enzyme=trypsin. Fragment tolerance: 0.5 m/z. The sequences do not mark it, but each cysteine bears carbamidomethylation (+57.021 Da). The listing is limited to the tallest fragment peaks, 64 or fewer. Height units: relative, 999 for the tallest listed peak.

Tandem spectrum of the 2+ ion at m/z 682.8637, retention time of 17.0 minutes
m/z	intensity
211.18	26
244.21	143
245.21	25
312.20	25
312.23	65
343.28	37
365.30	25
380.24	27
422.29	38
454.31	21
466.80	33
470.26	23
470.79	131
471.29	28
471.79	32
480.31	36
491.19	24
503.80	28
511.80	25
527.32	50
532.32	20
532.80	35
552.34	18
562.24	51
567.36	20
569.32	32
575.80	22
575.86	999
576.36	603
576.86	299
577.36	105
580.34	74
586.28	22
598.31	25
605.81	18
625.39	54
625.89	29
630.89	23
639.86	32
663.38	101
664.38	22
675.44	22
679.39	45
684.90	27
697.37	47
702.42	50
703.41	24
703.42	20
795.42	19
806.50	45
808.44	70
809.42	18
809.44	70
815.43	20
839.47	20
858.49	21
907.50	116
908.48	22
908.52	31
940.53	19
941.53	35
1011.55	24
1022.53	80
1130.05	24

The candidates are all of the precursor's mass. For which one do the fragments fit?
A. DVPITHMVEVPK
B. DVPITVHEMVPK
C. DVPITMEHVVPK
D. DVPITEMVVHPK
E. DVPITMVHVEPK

Answer: A
The b and y ion matches total 14 for A, 11 for B, 11 for C, 9 for D and 9 for E.

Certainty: confident
Annotation: 244.21 is y2, 312.23 is b3, 343.28 is y3, 454.31 is y4-H2O, 470.79 is y8++, 527.32 is y9++, 575.86 is y10++, 625.39 is y11++, 663.38 is b6, 664.38 is b6 M+1, 702.42 is y6, 703.41 is y6 M+1, 839.47 is y7, 940.53 is y8, 1022.53 is b9